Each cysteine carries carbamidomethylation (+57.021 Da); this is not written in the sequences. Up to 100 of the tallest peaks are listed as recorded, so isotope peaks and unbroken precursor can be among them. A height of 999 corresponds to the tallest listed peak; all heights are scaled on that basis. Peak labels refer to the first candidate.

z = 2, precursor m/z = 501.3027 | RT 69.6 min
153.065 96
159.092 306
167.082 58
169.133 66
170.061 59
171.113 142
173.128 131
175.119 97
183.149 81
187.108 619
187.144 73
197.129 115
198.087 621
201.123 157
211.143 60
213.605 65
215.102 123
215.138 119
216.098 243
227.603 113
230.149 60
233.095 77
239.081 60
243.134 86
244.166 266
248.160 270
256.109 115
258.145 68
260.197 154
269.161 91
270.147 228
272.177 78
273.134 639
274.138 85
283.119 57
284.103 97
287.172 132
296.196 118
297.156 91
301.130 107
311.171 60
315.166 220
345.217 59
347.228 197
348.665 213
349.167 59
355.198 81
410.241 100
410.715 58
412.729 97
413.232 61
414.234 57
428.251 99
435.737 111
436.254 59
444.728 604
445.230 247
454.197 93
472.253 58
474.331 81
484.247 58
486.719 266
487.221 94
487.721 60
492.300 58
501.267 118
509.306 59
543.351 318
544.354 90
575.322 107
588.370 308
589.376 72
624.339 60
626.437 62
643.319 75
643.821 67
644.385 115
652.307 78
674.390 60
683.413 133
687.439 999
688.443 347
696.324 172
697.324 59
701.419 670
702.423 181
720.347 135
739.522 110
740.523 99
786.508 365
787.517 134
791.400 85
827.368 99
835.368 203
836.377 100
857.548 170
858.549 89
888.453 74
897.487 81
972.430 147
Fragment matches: 260.197 y2, 474.331 y4, 588.370 y5, 687.439 y6, 786.508 y7, 857.548 y8, 216.098 b3, 315.166 b4, 198.087 b3-H2O, 297.156 b4-H2O, 287.172 a4, 492.300 p-H2O²⁺, 258.145 internal-SAV, 414.234 internal-VVNT, 428.251 internal-VNTI, 589.376 y5+i, 688.443 y6+i, 787.517 y7+i, 858.549 y8+i
Peptide call: GSAVVNTIIK (0.99)
Modifications: none
Molecular formula: C44H80N12O14
Monoisotopic mass: 1000.5917 Da
Matched intensity: 28%
Bonds covered: 6 of 9
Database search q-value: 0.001
From protein: Metallophosphoesterase TT1561-like domain-containing protein (aq_1956, O67769)
Organism: Aquifex aeolicus
Observed mass: 1000.591 Da
Order not shown by the fragments: G1-S2, T7-I8, I9-K10

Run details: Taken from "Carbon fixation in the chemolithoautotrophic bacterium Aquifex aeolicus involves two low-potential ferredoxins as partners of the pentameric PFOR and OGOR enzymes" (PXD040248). Sample from Aquifex aeolicus. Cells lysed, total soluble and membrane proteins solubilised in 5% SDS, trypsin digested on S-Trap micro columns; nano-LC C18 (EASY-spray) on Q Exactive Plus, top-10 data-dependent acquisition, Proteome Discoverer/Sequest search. Experimental condition: strain: VF5; material: cells; medium: SME mineral medium with thiosulfate under H2/CO2; time: late exponential phase; extract: total protein extract (5% SDS), S-Trap digestion. The sample was digested using trypsin. Fragmentation: HCD.